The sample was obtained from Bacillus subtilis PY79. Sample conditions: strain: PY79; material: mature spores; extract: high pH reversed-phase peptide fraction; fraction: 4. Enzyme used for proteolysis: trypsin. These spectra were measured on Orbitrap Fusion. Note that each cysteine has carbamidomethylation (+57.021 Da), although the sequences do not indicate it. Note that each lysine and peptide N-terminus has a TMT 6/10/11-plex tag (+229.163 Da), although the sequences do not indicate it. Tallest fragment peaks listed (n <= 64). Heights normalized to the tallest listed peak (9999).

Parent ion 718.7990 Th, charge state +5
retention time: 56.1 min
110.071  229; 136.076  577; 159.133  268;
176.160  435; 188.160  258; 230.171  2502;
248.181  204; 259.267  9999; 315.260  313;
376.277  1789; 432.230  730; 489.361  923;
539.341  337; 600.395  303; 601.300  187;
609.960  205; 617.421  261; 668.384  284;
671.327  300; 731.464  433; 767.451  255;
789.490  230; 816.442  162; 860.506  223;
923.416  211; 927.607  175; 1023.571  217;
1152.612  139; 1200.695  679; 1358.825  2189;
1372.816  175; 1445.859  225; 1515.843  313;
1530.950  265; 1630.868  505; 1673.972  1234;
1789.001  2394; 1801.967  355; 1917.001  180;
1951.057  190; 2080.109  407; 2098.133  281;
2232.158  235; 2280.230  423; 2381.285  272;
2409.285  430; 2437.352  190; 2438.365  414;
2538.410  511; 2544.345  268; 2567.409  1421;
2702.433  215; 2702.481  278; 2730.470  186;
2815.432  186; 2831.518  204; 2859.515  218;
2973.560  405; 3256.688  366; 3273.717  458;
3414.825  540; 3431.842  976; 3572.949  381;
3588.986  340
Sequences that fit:
* SDKPKDSIDDYEKEYENQLK (confidence 99%)
PTMs: only the fixed ones
Chemical formula: C145[13C]20H262N31[15N]5O51
Backbone bonds with an ion: 13 of 19
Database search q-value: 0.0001
Protein match: Stage III sporulation protein AG (spoIIIAG, P49784)
Residues whose order the peaks leave open: S1-D2, P4-D6, I8-D9, Y11-K13
Labelled peaks: 136.08 is Y immonium, 230.17 is cleaved tag, 376.28 is y1, 432.23 is b2, 489.36 is y2, 600.40 is y3-NH3, 617.42 is y3, 731.46 is y4, 789.49 is b3, 860.51 is y5, 927.61 is int. DKPK, 1023.57 is y6, 1152.61 is y7, 1358.83 is b6, 1445.86 is b7, 1673.97 is b9, 1789.00 is b10, 1801.97 is y10, 1917.00 is y11, 2232.16 is y14, 2438.37 is b13, 2567.41 is b14, 2702.48 is a15, 2730.47 is b15, 2831.52 is a16, 2859.52 is b16, 2973.56 is b17